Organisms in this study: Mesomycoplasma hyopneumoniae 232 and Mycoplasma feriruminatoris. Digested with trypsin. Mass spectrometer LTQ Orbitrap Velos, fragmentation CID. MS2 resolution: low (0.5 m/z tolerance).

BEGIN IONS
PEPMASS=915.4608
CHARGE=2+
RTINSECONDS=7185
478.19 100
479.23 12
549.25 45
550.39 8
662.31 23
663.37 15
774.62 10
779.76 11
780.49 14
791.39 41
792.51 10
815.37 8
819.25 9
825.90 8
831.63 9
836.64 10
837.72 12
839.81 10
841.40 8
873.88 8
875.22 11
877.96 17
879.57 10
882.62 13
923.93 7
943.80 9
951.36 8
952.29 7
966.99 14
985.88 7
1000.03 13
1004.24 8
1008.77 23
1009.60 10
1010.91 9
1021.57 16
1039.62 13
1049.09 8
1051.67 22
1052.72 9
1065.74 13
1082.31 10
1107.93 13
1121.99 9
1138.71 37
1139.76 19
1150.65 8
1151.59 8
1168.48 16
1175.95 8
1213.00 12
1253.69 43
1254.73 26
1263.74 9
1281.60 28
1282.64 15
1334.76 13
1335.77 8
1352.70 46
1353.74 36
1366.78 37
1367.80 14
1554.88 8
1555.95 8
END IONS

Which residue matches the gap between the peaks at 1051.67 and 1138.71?
The gap amounts to 87.04; the matching residue is serine (S) at residue mass 87.03.

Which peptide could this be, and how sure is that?
AGFGMLDSFLELAPYAK
Probability correct: 0.99
Other contenders: none

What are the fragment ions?
478.19 (y4); 479.23 (y4 iso1); 549.25 (y5); 550.39 (y5 iso1); 662.31 (y6); 791.39 (y7); 792.51 (y7 iso1); 1021.57 (b10-H2O); 1039.62 (b10); 1051.67 (y9); 1052.72 (y9 iso1); 1138.71 (y10); 1139.76 (y10 iso1); 1150.65 (b11-H2O); 1168.48 (b11); 1253.69 (y11); 1254.73 (y11 iso1); 1263.74 (b12-H2O); 1281.60 (b12); 1282.64 (b12 iso1); 1334.76 (b13-H2O); 1335.77 (b13-H2O iso1); 1352.70 (b13); 1353.74 (b13 iso1); 1366.78 (y12); 1367.80 (y12 iso1); 1554.88 (y14); 1555.95 (y14 iso1)

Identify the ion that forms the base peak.
mz=478.19; ion=y4; description=the last 4 residues (PYAK), charge 1+